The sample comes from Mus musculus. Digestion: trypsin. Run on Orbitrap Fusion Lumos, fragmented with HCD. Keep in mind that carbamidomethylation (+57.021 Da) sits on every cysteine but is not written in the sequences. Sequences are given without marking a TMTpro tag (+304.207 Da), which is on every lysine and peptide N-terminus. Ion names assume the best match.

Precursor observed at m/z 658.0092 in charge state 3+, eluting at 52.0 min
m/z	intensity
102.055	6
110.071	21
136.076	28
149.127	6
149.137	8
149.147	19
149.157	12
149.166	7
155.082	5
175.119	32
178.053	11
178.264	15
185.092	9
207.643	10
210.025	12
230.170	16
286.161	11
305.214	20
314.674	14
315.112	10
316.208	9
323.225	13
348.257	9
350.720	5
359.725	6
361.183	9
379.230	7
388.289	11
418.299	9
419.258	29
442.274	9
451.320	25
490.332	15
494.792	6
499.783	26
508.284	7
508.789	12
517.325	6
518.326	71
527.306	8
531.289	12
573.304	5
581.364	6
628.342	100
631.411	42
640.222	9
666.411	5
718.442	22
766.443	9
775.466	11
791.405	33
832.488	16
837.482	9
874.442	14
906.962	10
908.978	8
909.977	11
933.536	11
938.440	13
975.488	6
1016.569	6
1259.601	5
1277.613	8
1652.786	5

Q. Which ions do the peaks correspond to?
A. y1 +R = 175.119, y3 +AD = 361.183, y5 +GI = 531.289, y6 +P = 628.342, y6 2+ = 314.674, y7 +Y = 791.405, y8 +M(ox) = 938.440, b1 +N = 419.258, b2 +V = 518.326, b3 +L = 631.411, b4 +S = 718.442, b5 +G = 775.466, b6 +G = 832.488, b7 +T = 933.536, y8-CH4SO = 874.442, y9-CH4SO = 975.488, y13-CH4SO = 1277.613, b8-H2O = 1016.569, a2 = 490.332, int PG = 155.082, imm Y = 136.076, tag ion = 305.214

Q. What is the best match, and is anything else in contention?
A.
  NVLSGGTTM(ox)YPGIADR, almost certain

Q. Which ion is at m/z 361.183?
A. At m/z 361.183: y3, corresponding to the last 3 residues (ADR), charge 1+.